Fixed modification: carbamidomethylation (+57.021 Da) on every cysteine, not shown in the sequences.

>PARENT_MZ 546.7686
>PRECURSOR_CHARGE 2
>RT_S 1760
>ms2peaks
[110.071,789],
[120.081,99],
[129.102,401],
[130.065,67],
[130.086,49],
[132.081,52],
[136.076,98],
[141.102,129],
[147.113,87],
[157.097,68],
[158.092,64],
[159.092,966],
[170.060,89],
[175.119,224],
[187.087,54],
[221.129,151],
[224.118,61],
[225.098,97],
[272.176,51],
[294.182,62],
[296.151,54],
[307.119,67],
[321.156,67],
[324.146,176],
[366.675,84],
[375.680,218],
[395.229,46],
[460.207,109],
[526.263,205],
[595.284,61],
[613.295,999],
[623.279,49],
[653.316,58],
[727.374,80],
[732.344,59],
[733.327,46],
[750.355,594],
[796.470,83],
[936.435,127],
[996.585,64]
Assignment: [Carbamyl]-IWHSSTYR [confident]
Formula: C49H69N15O14 | Precursor error: +7.1 ppm | Intensity explained: 80% | Backbone bonds with an ion: 5 of 7 | Protein: Coatomer subunit beta' (COPB2, P35606) | Organism: Homo sapiens
Assigned peaks: y5 613.295 | imm(W) 159.092 | imm(H) 110.071 | y6 750.355 | a1 129.102 | y1 175.119 | y6^2 375.680 | y4 526.263 | int WH 324.146 | y7 936.435 | y7-17^2 460.207 | imm(Y) 136.076 | int HS 225.098 | y6-18^2 366.675 | b1 157.097 | y2-17 321.156 | y1-17 158.092 | y5-18 595.284 | y6-18 732.344 | int WH-28 296.151 | y6-17 733.327

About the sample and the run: Species: Homo sapiens. Experimental condition: clinical group: histologically normal; time: adult; material: CD4+ T cells; extract: basic reversed-phase peptide fractionation; method: basic reversed-phase fractionation, LTQ Orbitrap Velos; fraction: 12. Digested with trypsin. Fragmentation was carried out by HCD.